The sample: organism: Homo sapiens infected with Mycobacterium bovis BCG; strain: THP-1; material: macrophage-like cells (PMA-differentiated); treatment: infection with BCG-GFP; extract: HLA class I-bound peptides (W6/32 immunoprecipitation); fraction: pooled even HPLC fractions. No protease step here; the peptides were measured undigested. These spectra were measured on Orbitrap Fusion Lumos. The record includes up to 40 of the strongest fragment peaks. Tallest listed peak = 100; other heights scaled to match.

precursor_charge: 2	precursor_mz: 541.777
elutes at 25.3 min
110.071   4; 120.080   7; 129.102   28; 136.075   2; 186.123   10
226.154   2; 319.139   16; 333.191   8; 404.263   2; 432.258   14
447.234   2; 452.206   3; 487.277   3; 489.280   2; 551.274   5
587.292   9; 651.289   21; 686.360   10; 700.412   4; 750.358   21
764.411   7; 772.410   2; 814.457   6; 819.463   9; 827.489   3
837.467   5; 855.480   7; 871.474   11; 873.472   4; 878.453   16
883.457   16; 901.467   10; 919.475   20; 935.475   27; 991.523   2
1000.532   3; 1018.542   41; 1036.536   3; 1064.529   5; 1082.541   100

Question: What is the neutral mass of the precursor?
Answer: Take the m/z, subtract 1.00728, multiply what remains by 2, and you get 1081.539 Da.

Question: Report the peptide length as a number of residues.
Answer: It has 9 residues.

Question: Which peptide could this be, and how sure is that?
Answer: FGKVGM[Oxidation]KHY, probability 99%

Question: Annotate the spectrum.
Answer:
p: 1082.54
y8: 935.48
y6: 750.36
y5: 651.29
y2: 319.14
b8-H2O: 883.46
y7: 878.45
b4: 432.26
y8-CH4SO: 871.47
y6-CH4SO: 686.36
b8: 901.47
y5-CH4SO: 587.29
b3: 333.19
immonium F: 120.08
b7: 764.41
y7-CH4SO: 814.46
b8-CH4SO: 837.47
immonium H: 110.07
a8: 873.47
b7-CH4SO: 700.41
a4: 404.26
immonium Y: 136.08
b5: 489.28
y3: 447.23

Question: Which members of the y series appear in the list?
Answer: y2, y3, y5, y6, y7 and y8.

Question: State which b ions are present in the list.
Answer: b3, b4, b5, b7 and b8.